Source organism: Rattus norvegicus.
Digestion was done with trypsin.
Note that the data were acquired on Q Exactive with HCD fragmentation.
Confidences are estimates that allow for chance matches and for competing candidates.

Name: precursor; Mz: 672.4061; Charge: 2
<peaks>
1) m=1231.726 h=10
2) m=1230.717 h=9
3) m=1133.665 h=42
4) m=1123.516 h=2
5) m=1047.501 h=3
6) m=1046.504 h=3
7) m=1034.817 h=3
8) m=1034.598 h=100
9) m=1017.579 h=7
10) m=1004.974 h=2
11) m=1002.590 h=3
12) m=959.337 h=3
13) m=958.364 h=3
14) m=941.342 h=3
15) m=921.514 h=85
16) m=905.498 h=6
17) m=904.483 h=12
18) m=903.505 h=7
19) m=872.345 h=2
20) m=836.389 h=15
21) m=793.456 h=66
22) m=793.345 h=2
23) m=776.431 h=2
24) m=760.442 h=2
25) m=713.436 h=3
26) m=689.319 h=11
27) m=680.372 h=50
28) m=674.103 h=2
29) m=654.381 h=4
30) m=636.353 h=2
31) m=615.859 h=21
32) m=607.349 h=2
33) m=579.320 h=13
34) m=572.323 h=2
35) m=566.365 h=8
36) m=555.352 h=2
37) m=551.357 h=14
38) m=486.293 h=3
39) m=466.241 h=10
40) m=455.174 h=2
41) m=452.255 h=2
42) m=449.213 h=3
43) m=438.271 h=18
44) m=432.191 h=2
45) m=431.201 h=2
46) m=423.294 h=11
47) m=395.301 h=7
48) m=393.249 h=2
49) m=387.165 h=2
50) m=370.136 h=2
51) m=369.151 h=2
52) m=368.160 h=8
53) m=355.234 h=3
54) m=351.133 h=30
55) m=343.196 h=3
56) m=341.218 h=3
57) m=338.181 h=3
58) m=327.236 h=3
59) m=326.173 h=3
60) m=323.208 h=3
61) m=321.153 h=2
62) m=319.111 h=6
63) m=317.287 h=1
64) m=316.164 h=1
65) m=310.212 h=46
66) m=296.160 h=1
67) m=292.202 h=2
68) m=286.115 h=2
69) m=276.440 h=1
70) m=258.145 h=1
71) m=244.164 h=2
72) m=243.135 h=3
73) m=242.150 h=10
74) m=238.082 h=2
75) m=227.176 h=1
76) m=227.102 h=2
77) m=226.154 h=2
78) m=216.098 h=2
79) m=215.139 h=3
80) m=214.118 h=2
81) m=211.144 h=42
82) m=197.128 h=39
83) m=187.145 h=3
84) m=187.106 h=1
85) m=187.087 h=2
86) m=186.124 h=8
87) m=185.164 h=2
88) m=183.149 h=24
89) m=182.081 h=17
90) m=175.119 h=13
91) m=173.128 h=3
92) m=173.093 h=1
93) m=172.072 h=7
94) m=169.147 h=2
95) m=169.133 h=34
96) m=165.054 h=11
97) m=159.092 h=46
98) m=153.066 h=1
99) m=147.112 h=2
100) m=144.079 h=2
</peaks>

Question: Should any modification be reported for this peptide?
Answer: No, there is none to report.

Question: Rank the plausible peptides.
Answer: LPVLQLTIQYR
Estimated confidence: 99%

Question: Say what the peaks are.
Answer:
ion	m/z
y1 +R	175.119
y2 +Y	338.181
y3 +Q	466.241
y4 +I	579.320
y5 +T	680.372
y6 +L	793.456
y7 +Q	921.514
y8 +L	1034.598
y9 +V	1133.665
y10 +P	1230.717
y10++	615.859
b2 +LP	211.144
b3 +V	310.212
b4 +L	423.294
b5 +Q	551.357
y2-NH3	321.153
y3-NH3	449.213
y6-NH3	776.431
y7-H2O	903.505
y7-NH3	904.483
y7-H2O++	452.255
y8-NH3	1017.579
y10-NH3++	607.349
b3-H2O	292.202
a2	183.149
a4	395.301
int(PV-CO)	169.133
int(LT-CO)	187.145
int(PV)	197.128
int(LT)	215.139
int(LQ)	242.150
int(VLQ)	341.218
int(QLT)	343.196
int(LQL)	355.234
int(PVLQ)	438.271
y10 13C	1231.726